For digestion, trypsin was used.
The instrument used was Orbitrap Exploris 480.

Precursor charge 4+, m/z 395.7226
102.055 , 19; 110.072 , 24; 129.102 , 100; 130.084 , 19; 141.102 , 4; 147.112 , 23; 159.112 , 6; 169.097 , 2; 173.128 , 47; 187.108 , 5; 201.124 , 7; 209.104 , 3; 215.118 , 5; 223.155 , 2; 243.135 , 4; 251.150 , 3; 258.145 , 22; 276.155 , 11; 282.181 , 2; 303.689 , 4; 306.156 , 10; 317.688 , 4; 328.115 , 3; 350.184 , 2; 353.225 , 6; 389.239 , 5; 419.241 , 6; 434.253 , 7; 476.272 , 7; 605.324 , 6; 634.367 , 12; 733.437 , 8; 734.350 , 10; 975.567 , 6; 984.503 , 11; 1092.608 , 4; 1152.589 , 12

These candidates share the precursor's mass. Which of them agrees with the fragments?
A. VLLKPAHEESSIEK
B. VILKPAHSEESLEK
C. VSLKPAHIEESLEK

C fits best.

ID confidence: firm
Fragment ions: [(102.055, "Imm-E"), (110.072, "Imm-H"), (129.102, "y1-H2O"), (130.084, "y1-NH3"), (147.112, "y1"), (159.112, "a2"), (169.097, "b2-H2O"), (173.128, "internal-SL-CO"), (187.108, "b2"), (201.124, "internal-SL"), (209.104, "internal-AH"), (223.155, "internal-HI-CO"), (243.135, "internal-IE"), (251.150, "internal-HI"), (258.145, "y2-H2O"), (276.155, "y2"), (282.181, "b3-H2O"), (306.156, "internal-PAH"), (389.239, "y3"), (419.241, "internal-PAHI"), (434.253, "internal-KPAH"), (476.272, "y4"), (605.324, "y5"), (733.437, "b7"), (734.350, "y6"), (975.567, "b9"), (984.503, "y8"), (1152.589, "y10")]